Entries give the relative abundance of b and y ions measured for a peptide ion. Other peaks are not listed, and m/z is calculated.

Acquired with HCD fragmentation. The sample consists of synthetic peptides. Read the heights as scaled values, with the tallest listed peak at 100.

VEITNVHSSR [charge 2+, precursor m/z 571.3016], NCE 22
175.119; 5 "y1" | 229.118; 79 "b2" | 262.151; 7 "y2" | 342.202; 19 "b3" | 349.183; 31 "y3" |
350.180; 6 "y6(2+)" | 400.704; 17 "y7(2+)" | 443.250; 10 "b4" | 457.246; 100 "y8(2+)" | 486.242; 52 "y4" |
521.767; 30 "y9(2+)" | 557.293; 7 "b5" | 585.310; 20 "y5" | 656.361; 13 "b6" | 699.353; 28 "y6" |
793.420; 14 "b7" | 800.401; 62 "y7" | 880.452; 4 "b8" | 913.485; 47 "y8" | 1042.528; 4 "y9"

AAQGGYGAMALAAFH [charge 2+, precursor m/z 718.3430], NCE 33
136.074; 11 "immonium Y" | 143.081; 12 "b2" | 156.077; 100 "y1" | 271.140; 5 "b3" | 303.145; 20 "y2" |
328.162; 2 "b4" | 374.182; 14 "y3" | 385.183; 3 "b5" | 445.219; 16 "y4" | 548.246; 2 "b6" |
558.303; 9 "y5" | 629.341; 11 "y6" | 760.381; 9 "y7" | 831.418; 4 "y8" | 888.440; 16 "y9" |
1051.503; 6 "y10" | 1108.524; 5 "y11" | 1165.546; 13 "y12"

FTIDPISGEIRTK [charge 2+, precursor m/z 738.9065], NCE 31
147.113; 2 "y1" | 248.160; 2 "y2" | 249.123; 40 "b2" | 362.207; 2 "b3" | 404.262; 3 "y3" |
452.267; 1 "y8(2+)" | 477.234; 24 "b4" | 500.793; 46 "y9(2+)" | 517.346; 9 "y4" | 558.306; 18 "y10(2+)" |
574.287; 3 "b5" | 614.848; 9 "y11(2+)" | 646.388; 2 "y5" | 665.372; 5 "y12(2+)" | 687.371; 2 "b6" |
703.410; 15 "y6" | 790.442; 35 "y7" | 903.526; 8 "y8" | 1000.579; 100 "y9" | 1115.605; 29 "y10" |
1228.690; 11 "y11" | 1329.737; 1 "y12"

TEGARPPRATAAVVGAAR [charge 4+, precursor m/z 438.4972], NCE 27
175.119; 6 "y1" | 187.611; 1 "y4(2+)" | 231.098; 5 "b2" | 237.145; 9 "y5(2+)" | 246.156; 7 "y2" |
317.193; 9 "y3" | 374.215; 86 "y4" | 393.879; 2 "b12(3+)" | 433.236; 2 "b8(2+)" | 473.283; 32 "y5" |
507.630; 53 "y16(3+)" | 550.645; 19 "y17(3+)" | 554.797; 8 "b11(2+)" | 590.315; 81 "b12(2+)" | 639.849; 100 "b13(2+)" |
689.383; 5 "b14(2+)" | 717.894; 2 "b15(2+)"

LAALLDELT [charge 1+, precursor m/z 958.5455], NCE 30
185.128; 25 "b2" | 233.150; 2 "y2" | 256.166; 100 "b3" | 369.250; 75 "b4" | 482.334; 14 "b5" |
597.361; 13 "b6" | 726.403; 22 "b7"

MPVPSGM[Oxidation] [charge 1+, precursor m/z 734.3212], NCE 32
166.053; 9 "y1" | 223.075; 14 "y2" | 229.101; 7 "b2" | 310.107; 9 "y3" | 328.169; 23 "b3" |
407.159; 100 "y4" | 425.222; 4 "b4" | 506.228; 4 "y5" | 512.254; 2 "b5" | 603.281; 5 "y6"

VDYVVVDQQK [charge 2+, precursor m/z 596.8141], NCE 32
147.113; 10 "y1" | 215.103; 27 "b2" | 275.171; 8 "y2" | 358.701; 1 "y6(2+)" | 378.166; 54 "b3" |
403.230; 17 "y3" | 477.234; 20 "b4" | 518.257; 45 "y4" | 576.303; 5 "b5" | 617.325; 51 "y5" |
716.394; 100 "y6" | 815.462; 33 "y7" | 978.525; 20 "y8" | 1093.552; 12 "y9"

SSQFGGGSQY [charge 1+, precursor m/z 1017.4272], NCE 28
175.071; 2 "b2" | 303.130; 36 "b3" | 310.140; 43 "y2" | 397.172; 15 "y3" | 450.198; 35 "b4" |
454.193; 10 "y4" | 507.220; 23 "b5" | 511.215; 31 "y5" | 564.241; 22 "b6" | 568.236; 100 "y6" |
621.263; 37 "b7" | 708.295; 41 "b8" | 715.305; 100 "y7" | 836.353; 31 "b9" | 843.363; 20 "y8" |
930.395; 3 "y9"

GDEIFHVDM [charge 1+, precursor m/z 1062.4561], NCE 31
173.056; 8 "b2" | 265.085; 3 "y2" | 302.098; 33 "b3" | 415.182; 21 "b4" | 501.213; 64 "y4" |
562.251; 16 "b5" | 648.281; 23 "y5" | 699.310; 100 "b6" | 761.365; 3 "y6" | 798.378; 58 "b7" |
890.408; 5 "y7" | 913.405; 23 "b8"

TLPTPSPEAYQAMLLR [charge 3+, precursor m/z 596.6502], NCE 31
175.119; 12 "y1" | 215.139; 9 "b2" | 266.667; 2 "y4(2+)" | 288.203; 11 "y2" | 366.215; 1 "y6(2+)" |
401.287; 20 "y3" | 447.747; 2 "y7(2+)" | 532.328; 45 "y4" | 596.313; 14 "y10(2+)" | 603.365; 100 "y5" |
731.423; 51 "y6" | 894.487; 15 "y7" | 965.524; 7 "y8" | 1094.566; 2 "y9" | 1191.619; 4 "y10" |
1278.651; 3 "y11"

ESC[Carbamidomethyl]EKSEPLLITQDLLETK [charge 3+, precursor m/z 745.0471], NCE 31
147.113; 11 "y1" | 217.082; 4 "b2" | 248.160; 20 "y2" | 377.203; 16 "y3" | 423.732; 3 "y7(2+)" |
474.192; 13 "b8(2+)" | 474.256; 8 "y8(2+)" | 490.287; 15 "y4" | 506.155; 3 "b4" | 530.734; 11 "b9(2+)" |
587.276; 15 "b10(2+)" | 603.371; 15 "y5" | 634.250; 5 "b5" | 643.818; 3 "b11(2+)" | 694.342; 6 "b12(2+)" |
718.398; 32 "y6" | 721.282; 4 "b6" | 846.457; 28 "y7" | 850.325; 17 "b7" | 872.427; 3 "b15(2+)" |
947.504; 100 "y8" | 1060.462; 24 "b9" | 1060.589; 27 "y9" | 1286.630; 4 "b11"

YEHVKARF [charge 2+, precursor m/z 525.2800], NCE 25
293.113; 5 "b2" | 322.187; 2 "y2" | 379.227; 100 "y6(2+)" | 393.224; 8 "y3" | 430.172; 21 "b3" |
442.741; 11 "b7(2+)" | 443.748; 13 "y7(2+)" | 521.319; 31 "y4" | 529.241; 13 "b4" | 620.388; 24 "y5" |
657.336; 2 "b5" | 757.447; 14 "y6"